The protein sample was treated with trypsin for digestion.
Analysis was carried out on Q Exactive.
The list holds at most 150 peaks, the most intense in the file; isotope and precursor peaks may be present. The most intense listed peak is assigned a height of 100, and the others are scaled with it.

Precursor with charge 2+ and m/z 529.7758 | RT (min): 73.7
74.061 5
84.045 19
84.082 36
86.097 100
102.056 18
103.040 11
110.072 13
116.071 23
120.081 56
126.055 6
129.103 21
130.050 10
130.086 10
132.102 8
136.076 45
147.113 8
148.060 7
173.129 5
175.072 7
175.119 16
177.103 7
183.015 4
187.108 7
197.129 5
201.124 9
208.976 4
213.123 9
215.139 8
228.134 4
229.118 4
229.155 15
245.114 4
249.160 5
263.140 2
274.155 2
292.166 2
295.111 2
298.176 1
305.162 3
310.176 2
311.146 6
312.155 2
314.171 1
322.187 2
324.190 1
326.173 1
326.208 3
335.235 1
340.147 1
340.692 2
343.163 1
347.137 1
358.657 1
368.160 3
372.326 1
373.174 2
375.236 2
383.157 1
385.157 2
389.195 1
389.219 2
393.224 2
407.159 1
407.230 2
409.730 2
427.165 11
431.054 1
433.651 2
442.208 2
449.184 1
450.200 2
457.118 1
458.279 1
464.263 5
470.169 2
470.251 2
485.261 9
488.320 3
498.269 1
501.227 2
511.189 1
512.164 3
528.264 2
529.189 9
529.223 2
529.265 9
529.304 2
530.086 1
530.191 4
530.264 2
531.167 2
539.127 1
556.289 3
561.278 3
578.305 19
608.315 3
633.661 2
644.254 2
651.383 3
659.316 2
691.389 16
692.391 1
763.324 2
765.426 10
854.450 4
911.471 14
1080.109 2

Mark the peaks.
175.119 -> y1; 322.187 -> y2; 393.224 -> y3; 464.263 -> y4; 578.305 -> y5; 691.389 -> y6; 854.450 -> y7; 911.471 -> y8; 368.160 -> b3; 305.162 -> y2-NH3; 561.278 -> y5-NH3; 177.103 -> a2; 228.134 -> int IN; 86.097 -> imm. L/I; 120.081 -> imm. F; 136.076 -> imm. Y; 692.391 -> y6 iso1

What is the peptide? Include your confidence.
FGYINAAFR
Chance of being right: 99%

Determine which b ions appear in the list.
b3.

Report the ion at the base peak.
Identity of m/z 86.097: imm. L/I - the immonium ion of leucine or isoleucine.

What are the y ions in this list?
y1, y2, y3, y4, y5, y6, y7 and y8.